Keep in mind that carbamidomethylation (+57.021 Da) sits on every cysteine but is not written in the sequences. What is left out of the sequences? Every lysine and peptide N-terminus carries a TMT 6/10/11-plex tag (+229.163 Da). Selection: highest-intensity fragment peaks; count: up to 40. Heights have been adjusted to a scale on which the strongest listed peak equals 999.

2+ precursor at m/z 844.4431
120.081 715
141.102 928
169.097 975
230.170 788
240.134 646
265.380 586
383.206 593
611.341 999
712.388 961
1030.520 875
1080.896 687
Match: YFATFGNLSSPAAI, probability 0.60
Ions assigned:
120.081 715 immonium F
141.102 928 internal-PA-28
169.097 975 internal-PA
230.170 788 intact tag
240.134 646 internal-PAA
265.380 586 unknown
383.206 593 unknown
611.341 999 b3
712.388 961 b4
1030.520 875 b7
1080.896 687 unknown

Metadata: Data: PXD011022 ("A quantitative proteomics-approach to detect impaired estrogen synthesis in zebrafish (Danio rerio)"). Material from Danio rerio was analysed. Conditions of this sample: material: liver; time: 21 days exposure. The protease used was trypsin. The instrument in this experiment was Q Exactive.